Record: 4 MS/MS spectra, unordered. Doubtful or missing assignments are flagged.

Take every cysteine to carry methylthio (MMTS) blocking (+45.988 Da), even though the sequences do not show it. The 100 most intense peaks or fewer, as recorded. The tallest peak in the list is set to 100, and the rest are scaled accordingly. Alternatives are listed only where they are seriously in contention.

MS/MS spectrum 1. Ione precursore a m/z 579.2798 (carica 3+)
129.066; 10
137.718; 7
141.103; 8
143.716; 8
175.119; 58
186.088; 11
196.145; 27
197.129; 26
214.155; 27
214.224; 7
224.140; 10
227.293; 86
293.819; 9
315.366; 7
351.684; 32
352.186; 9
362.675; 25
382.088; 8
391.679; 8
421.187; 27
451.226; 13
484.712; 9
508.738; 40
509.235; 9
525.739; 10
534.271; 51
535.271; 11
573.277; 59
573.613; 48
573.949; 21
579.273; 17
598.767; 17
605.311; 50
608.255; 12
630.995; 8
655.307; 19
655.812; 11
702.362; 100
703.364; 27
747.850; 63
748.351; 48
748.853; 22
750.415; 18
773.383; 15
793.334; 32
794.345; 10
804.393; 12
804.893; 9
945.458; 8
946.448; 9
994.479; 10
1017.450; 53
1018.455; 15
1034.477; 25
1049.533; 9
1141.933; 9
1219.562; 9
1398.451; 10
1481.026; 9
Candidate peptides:
1. QLGQLLDEDPALMDR with a sodium ion in place of a proton (+21.982 Da); the site is not settled 90%
Neutral mass: 1734.818 Da
Fragment assignments: 175.119 y1, 186.088 int(GQ), 214.155 a2, 224.140 b2-H2O, 351.684 y6 2+, 352.186 y6 2+ 13C, 382.088 int(DE[+21.9819]D), 421.187 y3, 484.712 y8 2+, 534.271 y4, 535.271 y4 13C, 573.277 parent-H2O 3+, 573.613 parent-H2O 3+ 13C, 573.949 parent-H2O 3+ 13C2, 598.767 y10 2+, 605.311 y5, 655.307 y11 2+, 655.812 y11 2+ 13C, 702.362 y6, 703.364 y6 13C, 747.850 y13 2+, 748.351 y13 2+ 13C, 748.853 y13 2+ 13C2, 750.415 b7-H2O, 804.393 y14 2+, 804.893 y14 2+ 13C, 1017.450 b9-NH3, 1018.455 b9-NH3 13C, 1034.477 b9

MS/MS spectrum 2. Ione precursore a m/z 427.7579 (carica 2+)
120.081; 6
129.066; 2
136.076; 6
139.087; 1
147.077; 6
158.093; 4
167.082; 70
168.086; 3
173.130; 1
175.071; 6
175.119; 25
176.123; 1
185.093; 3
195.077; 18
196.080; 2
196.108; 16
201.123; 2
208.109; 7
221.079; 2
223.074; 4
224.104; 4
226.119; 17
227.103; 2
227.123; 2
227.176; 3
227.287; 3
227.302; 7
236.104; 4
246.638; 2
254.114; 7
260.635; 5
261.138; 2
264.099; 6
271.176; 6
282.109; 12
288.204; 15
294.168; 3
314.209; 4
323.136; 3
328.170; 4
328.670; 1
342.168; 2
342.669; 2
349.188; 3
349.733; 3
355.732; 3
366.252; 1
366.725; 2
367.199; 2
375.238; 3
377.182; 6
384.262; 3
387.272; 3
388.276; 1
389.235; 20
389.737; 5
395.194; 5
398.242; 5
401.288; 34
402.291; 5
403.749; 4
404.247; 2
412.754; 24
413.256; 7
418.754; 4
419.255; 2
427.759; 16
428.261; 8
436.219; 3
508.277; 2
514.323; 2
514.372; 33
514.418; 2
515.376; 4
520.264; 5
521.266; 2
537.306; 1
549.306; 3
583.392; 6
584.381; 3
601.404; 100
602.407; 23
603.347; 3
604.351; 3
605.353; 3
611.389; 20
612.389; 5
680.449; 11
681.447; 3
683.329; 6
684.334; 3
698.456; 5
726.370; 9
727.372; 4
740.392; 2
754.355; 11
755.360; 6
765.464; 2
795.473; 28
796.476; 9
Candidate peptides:
1. SS[-18.0106]PSLLLR 80%
2. S[-18.0106]SPSLLLR 10%
Same sequence; the site is what is uncertain.
From protein: Sucrose-phosphate synthase 1 (SPS1, Q94BT0)
Species: Arabidopsis thaliana
Neutral mass: 853.501 Da
Fragment assignments for the first candidate: 129.066 a2, 139.087 int(S[-18.0106]P-CO), 158.093 y1-NH3, 167.082 int(S[-18.0106]P), 168.086 int(S[-18.0106]P) 13C, 173.130 int(SL-CO), 175.119 y1, 176.123 y1 13C, 185.093 int(PS), 201.123 int(SL), 226.119 a3, 227.123 a3 13C, 227.176 int(LL), 236.104 b3-H2O, 254.114 b3, 271.176 y2-NH3, 288.204 y2, 314.209 int(SLL), 323.136 b4-H2O, 349.733 y6 2+, 367.199 int(S[-18.0106]PSL), 375.238 y7-H2O 2+, 384.262 y3-NH3, 401.288 y3, 402.291 y3 13C, 418.754 parent-H2O 2+, 419.255 parent-H2O 2+ 13C, 427.759 parent 2+, 428.261 parent 2+ 13C, 436.219 b5-H2O, 514.372 y4, 515.376 y4 13C, 549.306 b6-H2O, 583.392 y5-H2O, 584.381 y5-NH3, 601.404 y5, 602.407 y5 13C, 680.449 y6-H2O, 681.447 y6-H2O 13C, 698.456 y6

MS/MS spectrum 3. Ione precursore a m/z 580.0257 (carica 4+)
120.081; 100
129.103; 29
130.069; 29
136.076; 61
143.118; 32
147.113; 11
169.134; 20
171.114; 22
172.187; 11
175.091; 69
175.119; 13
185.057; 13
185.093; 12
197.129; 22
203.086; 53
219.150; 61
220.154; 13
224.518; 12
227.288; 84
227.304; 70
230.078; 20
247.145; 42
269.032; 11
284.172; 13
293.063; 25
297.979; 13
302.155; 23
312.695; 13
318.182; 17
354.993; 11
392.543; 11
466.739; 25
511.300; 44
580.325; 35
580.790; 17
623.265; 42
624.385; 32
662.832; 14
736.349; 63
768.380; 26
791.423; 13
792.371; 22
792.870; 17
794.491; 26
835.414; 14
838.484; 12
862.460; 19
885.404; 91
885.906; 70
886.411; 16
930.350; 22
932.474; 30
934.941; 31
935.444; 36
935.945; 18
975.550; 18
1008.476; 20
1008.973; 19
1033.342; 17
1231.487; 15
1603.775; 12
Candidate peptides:
1. MAVFVGESGDTDYEGLLGGLHK with a sodium ion in place of a proton (+21.982 Da); the site is not settled 90%
Neutral mass: 2316.074 Da
Fragment assignments: 120.081 immonium F, 129.103 y1-H2O, 136.076 immonium Y, 143.118 int(AV-CO), 147.113 y1, 171.114 int(AV), 175.091 a2, 203.086 b2, 219.150 int(VF-CO), 220.154 int(VF-CO) 13C, 247.145 int(VF), 284.172 y2, 302.155 b3, 312.695 y6 2+, 318.182 int(AVF), 511.300 y5, 624.385 y6, 662.832 y12 2+, 792.371 y15 2+, 792.870 y15 2+ 13C, 794.491 y8, 885.404 y17 2+, 885.906 y17 2+ 13C, 886.411 y17 2+ 13C2, 934.941 y18 2+, 935.444 y18 2+ 13C, 935.945 y18 2+ 13C2, 1008.476 y19 2+, 1008.973 y19 2+ 13C, 1231.487 b12

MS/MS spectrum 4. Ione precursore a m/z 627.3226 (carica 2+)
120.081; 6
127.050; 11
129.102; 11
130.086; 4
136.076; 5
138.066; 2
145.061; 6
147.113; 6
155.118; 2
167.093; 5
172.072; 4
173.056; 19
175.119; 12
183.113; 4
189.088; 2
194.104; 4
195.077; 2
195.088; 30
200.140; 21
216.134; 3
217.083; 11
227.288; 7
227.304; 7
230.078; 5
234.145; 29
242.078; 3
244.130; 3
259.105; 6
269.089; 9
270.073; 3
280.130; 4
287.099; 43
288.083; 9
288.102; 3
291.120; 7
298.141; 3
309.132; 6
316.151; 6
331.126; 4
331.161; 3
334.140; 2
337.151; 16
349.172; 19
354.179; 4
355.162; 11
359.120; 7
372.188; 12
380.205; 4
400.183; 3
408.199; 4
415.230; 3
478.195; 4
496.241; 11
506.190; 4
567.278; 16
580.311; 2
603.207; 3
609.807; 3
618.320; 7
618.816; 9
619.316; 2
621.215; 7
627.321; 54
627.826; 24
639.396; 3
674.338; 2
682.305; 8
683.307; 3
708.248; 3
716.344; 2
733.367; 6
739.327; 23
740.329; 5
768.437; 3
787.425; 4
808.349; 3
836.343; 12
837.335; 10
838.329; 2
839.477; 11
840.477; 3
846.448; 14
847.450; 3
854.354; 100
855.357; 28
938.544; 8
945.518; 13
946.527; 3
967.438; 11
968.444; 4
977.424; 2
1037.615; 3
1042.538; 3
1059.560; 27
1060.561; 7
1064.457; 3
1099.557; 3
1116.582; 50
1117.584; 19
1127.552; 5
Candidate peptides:
1. HGNVLH[+15.9949]LYER 90%
Formula: C55H84N18O16
Precursor mass error: -0.5 ppm
Cleavages seen: 8 of 9
Neutral mass: 1252.631 Da
Stretches of unproven order: Y8-E9
Fragment assignments: 136.076 immonium Y, 167.093 a2, 175.119 y1, 195.088 b2, 291.120 b3-H2O, 309.132 b3, 380.205 a4, 408.199 b4, 580.311 y4, 618.320 parent-H2O 2+, 618.816 parent-NH3 2+, 619.316 parent-NH3 2+ 13C, 627.321 parent 2+, 627.826 parent 2+ 13C, 674.338 b6, 716.344 y5-NH3, 733.367 y5, 787.425 b7, 846.448 y6, 847.450 y6 13C, 945.518 y7, 946.527 y7 13C, 1042.538 y8-NH3, 1059.560 y8, 1060.561 y8 13C, 1099.557 y9-NH3, 1116.582 y9, 1117.584 y9 13C

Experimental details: Sample from Arabidopsis thaliana. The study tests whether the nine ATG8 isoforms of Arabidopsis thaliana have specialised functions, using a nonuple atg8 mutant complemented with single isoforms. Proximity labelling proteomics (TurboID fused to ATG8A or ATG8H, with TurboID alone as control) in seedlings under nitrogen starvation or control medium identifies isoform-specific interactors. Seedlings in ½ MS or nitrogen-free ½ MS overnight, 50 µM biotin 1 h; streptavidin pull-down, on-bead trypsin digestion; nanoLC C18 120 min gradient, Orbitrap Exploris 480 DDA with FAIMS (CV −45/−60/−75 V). Conditions of this sample: strain: Col-0; material: seedlings, 7-day-old; extract: streptavidin pull-down of biotinylated proteins, on-bead trypsin digest. Proteins were proteolysed with trypsin. Acquisition: HCD on Orbitrap Exploris 480.